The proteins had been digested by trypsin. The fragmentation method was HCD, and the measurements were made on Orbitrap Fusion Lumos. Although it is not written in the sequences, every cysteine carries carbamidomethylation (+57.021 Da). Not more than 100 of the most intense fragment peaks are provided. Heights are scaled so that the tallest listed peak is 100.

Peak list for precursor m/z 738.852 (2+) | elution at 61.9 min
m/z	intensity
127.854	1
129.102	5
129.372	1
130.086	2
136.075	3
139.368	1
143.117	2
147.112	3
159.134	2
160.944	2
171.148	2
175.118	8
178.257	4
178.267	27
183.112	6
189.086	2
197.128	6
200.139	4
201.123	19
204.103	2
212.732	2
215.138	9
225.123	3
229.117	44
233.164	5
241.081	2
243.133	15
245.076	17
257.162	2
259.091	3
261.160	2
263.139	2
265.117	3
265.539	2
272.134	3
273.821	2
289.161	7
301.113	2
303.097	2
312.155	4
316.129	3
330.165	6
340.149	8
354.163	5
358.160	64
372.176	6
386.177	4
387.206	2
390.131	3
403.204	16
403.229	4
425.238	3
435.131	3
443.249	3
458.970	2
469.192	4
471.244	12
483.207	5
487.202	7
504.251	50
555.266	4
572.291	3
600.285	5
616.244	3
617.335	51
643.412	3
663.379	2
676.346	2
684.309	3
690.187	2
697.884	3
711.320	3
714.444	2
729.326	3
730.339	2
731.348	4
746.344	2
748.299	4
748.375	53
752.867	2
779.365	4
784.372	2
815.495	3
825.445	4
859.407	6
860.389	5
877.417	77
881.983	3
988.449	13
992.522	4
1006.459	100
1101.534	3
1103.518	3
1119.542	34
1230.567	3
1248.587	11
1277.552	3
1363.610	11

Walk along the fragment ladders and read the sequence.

The uncharged mass of the precursor at m/z 738.852 (2+) is 1475.689 Da.

y series, reading in from the C-terminus, initial value water plus a proton (19.018):
y1 175.118: +156.100 = R
y2 289.161: +114.043 = N
y3 403.204: +114.043 = N
y4 504.251: +101.047 = T
y5 617.335: +113.084 = L/I
y6 748.375: +131.040 = M
y7 877.417: +129.042 = E
y8 1006.459: +129.042 = E
y9 1119.542: +113.083 = L/I
y10 1248.587: +129.045 = E
y11 1363.610: +115.023 = D
Mass difference, last y ion to MH+: 113.09 = L/I

b series, read from the N-terminus, beginning at a proton (1.007):
b2 229.117: +228.110 = a gap (could be D + L/I, or E + V, or M + P, in either order)
b3 358.160: +129.043 = E
b4 471.244: +113.084 = L/I
b5 600.285: +129.041 = E
b6 729.326: +129.041 = E

Matched to LDELEEMLTNNR, 1475.693 Da calc. These steps cannot tell L from I.

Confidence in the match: 99%
Marked peaks:
mz,ion
175.12,y1
289.16,y2
403.20,y3
504.25,y4
617.34,y5
748.38,y6
877.42,y7
1006.46,y8
1119.54,y9
1248.59,y10
1363.61,y11
229.12,b2
358.16,b3
471.24,b4
600.29,b5
729.33,b6
272.13,y2-17
386.18,y3-17
731.35,y6-17
859.41,y7-18
860.39,y7-17
988.45,y8-18
1101.53,y9-18
1230.57,y10-18
340.15,b3-18
711.32,b6-18
201.12,a2
330.17,a3
443.25,a4
572.29,a5
730.34,parent-17^2
197.13,internal LT-18
215.14,internal LT
225.12,internal EL-18
241.08,internal EE-18
243.13,internal EL
245.08,internal DE
259.09,internal EE
354.16,internal ELE-18
372.18,internal ELE
390.13,internal EEM
487.20,internal DELE